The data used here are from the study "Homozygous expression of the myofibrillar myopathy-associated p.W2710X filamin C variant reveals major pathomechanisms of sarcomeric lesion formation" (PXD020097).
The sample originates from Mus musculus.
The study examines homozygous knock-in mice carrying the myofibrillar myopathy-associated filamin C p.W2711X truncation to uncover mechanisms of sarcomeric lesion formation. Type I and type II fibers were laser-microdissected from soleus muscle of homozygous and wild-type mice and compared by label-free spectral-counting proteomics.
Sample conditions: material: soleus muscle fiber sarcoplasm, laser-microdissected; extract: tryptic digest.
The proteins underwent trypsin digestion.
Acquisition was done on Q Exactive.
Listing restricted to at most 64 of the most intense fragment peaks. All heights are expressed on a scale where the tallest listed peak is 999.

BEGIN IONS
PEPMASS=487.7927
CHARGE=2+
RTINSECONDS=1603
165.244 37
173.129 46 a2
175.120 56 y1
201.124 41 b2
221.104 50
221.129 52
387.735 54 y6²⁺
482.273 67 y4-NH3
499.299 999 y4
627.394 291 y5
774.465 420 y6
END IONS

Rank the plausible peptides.
VTFKPQVR
Probability correct: 99%

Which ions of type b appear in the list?
b2.

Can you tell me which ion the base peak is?
m/z 499.299 is labelled y4, which refers to the last 4 residues (PQVR), charge 1+.

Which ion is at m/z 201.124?
That's b2 at m/z 201.124, in other words the first 2 residues (VT), charge 1+.

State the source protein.
Caveolae-associated protein 4 (Cavin4, A2AMM0), residues 340 to 347.